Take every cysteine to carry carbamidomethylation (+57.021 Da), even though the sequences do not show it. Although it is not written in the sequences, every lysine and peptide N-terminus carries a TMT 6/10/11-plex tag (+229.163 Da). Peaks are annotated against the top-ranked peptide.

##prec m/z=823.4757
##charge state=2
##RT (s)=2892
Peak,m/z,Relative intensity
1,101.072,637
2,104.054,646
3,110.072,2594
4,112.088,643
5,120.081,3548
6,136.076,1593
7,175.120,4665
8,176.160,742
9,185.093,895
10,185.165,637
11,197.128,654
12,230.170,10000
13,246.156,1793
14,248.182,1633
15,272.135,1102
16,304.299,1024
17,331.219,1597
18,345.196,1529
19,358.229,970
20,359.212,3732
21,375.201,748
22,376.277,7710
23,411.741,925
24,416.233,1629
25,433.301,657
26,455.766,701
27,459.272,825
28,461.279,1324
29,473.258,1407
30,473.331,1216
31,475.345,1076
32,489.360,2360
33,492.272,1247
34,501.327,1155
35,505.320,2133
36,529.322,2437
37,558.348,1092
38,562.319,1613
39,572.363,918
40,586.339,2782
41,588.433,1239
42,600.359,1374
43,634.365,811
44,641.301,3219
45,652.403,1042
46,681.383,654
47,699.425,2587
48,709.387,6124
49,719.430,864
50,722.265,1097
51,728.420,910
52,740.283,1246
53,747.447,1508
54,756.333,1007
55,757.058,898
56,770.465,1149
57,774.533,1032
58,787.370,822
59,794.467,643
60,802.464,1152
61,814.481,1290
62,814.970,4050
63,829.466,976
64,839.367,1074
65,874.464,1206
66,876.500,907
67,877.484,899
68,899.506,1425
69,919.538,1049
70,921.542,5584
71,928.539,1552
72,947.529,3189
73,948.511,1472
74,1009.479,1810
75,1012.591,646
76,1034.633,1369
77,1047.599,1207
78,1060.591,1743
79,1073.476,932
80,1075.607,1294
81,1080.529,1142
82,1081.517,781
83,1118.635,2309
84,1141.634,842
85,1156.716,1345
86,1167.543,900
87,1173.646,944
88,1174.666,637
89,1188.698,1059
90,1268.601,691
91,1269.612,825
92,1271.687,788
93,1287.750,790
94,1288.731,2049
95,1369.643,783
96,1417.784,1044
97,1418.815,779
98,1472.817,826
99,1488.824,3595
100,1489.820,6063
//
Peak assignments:
230.170,cleaved tag
331.219,a1
359.212,b1
376.277,y1
473.258,b2
505.320,y2
558.348,a3
586.339,b3
634.365,y3
699.425,b4
747.447,y4
770.465,b5
814.970,precursor-NH3++
899.506,b6
947.529,y6
1012.591,b7
1141.634,b8
1287.750,y9
Leading candidate: ENLIAELEEK, 99%
Modifications: only the fixed ones
Precursor mass error: +1.7 ppm
Intensity explained: 29%
Backbone bonds with an ion: 9 of 9
Observed mass: 1644.937 Da
Apparently also in the isolation window: QFGFIVLTTSAGIM(+15.99)DHEEAR [z=3] - y1 175.120, y2 246.156, y3 375.201, b3 562.319, y5 641.301, b4 709.387, y6 756.333, b6 921.542, b7 1034.633, y9 1073.476

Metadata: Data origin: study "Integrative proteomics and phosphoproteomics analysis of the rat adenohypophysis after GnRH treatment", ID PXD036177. Sample organism: Rattus norvegicus. The sample: material: adenohypophysis; multiplexed conditions: negative control and GnRH (gonadorelin) treated. Proteins were proteolysed with trypsin. Fragmentation by HCD; spectra measured on Q Exactive HF.